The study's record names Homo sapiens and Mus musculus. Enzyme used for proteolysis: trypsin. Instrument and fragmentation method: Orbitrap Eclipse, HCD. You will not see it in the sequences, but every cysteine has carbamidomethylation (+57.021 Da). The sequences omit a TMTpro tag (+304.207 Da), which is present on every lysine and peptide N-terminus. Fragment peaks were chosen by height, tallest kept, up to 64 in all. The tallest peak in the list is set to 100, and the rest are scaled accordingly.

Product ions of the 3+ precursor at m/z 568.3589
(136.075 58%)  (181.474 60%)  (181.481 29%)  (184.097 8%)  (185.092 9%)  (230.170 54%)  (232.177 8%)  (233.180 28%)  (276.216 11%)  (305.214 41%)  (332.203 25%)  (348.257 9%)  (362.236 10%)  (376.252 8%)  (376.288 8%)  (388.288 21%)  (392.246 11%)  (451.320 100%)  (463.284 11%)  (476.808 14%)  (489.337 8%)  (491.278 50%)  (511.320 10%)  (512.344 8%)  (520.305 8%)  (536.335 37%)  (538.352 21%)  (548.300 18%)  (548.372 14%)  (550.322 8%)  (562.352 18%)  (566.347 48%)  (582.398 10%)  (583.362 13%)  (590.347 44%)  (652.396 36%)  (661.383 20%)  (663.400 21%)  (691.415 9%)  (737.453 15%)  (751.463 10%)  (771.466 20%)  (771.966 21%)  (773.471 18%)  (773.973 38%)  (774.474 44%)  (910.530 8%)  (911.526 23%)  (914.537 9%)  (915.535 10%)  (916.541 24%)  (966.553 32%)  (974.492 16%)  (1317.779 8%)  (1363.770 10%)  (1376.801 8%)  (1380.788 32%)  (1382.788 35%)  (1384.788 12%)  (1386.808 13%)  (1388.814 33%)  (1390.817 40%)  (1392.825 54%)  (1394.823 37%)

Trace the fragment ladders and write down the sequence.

The 3+ precursor ion, m/z 568.3589, has neutral mass 1702.055 Da.

Starting from water plus a proton (19.018), the y series reads from the C-terminus:
y1 451.320: +432.302 = K(+304.21)
y2 538.352: +87.032 = S
y3 652.396: +114.044 = N
y4 751.463: +99.067 = V
y? 966.553: +215.090 = tentatively N + T, or Q + S, order unknown
Final y -> MH+: 736.51 = K(+304.21) with the terminal +304.21

Result: K[215.090]VNSK, incomplete where a mass is shown.

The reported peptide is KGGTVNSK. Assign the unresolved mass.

Gap 215.090 -> GGT (215.091)
Peptide mass: 1702.056 Da (calculated).

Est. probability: 99%
Matched peaks: 305.214 -> whole tag; 451.320 -> y1; 476.808 -> b4 2+; 538.352 -> y2; 562.352 -> precursor-H2O 3+; 583.362 -> b6 2+; 652.396 -> y3; 751.463 -> y4; 966.553 -> y7